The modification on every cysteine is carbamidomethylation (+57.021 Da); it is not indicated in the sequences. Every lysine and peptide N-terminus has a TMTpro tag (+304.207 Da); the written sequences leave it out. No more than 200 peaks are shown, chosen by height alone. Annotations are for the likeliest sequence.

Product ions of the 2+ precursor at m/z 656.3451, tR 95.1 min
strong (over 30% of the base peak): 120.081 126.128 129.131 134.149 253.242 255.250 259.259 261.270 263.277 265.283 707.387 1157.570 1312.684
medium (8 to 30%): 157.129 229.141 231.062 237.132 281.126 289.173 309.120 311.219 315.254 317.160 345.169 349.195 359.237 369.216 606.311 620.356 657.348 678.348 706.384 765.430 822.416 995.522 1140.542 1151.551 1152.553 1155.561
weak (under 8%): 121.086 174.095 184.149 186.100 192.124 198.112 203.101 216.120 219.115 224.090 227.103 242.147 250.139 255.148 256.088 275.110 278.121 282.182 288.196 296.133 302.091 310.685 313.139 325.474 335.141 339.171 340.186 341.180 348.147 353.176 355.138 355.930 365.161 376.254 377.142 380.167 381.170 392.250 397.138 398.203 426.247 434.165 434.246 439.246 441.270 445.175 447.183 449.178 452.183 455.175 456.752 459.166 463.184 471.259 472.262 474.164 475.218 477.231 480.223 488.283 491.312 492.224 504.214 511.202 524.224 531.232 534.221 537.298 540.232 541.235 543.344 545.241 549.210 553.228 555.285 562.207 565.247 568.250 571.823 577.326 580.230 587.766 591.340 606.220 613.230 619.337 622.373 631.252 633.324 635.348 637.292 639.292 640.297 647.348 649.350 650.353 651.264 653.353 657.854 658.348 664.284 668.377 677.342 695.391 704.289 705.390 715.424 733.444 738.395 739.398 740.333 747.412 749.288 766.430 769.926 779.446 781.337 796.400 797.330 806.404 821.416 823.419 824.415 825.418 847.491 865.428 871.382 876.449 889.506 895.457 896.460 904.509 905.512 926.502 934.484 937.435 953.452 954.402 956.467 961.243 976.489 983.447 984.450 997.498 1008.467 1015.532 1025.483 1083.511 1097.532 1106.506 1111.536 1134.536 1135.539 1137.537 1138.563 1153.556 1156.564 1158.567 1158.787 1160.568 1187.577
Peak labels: 120.08 imm F; 121.09 imm F 13C; 126.13 reporter ion; 129.13 reporter ion; 134.15 reporter ion; 359.24 y3; 376.25 b1; 471.26 y4-NH3; 488.28 y4; 606.31 b3; 635.35 y5; 647.35 prec-H2O²⁺; 649.35 a4; 650.35 a4 13C; 677.34 b4; 706.38 y6; 806.40 b5-H2O; 821.42 y7; 824.42 b5; 825.42 b5 13C; 953.45 b6
Possible identities:
1) ADDAFEALR: 90%
Mods: only the fixed ones
Elemental formula: C51[13C]7H91N13[15N]2O19
Theoretical neutral mass: 1310.6791 Da
Precursor mass error: -2.6 ppm
Bond coverage: 6 of 8
Residues whose order the peaks leave open: A7-R9

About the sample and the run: The sample is from Cricetulus griseus. Conditions of this sample: run type: fraction series; strain: CHO-K1 GS; material: cells; extract: tryptic peptides, high pH reversed-phase fraction; fraction: fraction 1. Digestion: trypsin. Acquisition was done on timsTOF Pro.